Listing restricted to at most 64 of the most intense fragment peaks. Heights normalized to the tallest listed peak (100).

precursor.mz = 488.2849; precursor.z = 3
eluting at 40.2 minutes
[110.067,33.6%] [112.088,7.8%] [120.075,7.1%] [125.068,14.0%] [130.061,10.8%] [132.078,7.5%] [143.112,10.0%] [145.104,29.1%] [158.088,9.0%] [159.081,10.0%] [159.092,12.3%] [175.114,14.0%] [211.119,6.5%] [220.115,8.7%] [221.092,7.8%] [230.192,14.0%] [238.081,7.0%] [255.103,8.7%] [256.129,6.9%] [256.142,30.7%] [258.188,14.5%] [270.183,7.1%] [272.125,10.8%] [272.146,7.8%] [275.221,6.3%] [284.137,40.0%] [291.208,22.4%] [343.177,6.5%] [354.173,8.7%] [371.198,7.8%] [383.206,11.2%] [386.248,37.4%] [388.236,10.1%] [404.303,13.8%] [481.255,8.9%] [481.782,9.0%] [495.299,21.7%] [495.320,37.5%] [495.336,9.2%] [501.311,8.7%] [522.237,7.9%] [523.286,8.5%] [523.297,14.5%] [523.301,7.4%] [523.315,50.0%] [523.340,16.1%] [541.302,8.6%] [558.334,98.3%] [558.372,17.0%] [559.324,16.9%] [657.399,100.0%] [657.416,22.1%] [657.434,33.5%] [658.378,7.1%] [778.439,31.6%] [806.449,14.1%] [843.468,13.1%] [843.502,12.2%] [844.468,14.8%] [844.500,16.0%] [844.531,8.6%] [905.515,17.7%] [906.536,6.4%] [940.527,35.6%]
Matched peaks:
388.236	y3
501.311	y4
558.334	y5
657.399	y6
843.468	y7
940.527	y8
386.248	b2
523.315	b3
806.449	b5
905.515	b6
371.198	y3-17
541.302	y5-17
495.320	a3
778.439	a5
343.177	internal WVG
383.206	internal PWV
112.088	immonium R-17
159.092	immonium W
Interpretation: (itraq4)-LQHPWVGIVNR
Conf.: 99%
Formula: C65[13C]3H107N20[15N]O15; Precursor mass error: +0.1 ppm; Cleavages seen: 7 of 10; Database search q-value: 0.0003; Neutral mass: 1461.833 Da; Order taken from the database: L1-Q2, V9-R11

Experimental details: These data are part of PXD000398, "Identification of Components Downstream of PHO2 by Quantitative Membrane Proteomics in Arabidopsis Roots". This sample is of Arabidopsis thaliana origin. The sample: material: root; fraction: SCX fraction 48. The protein sample was treated with trypsin for digestion. The mass spectrometer used for acquisition was TripleTOF 5600.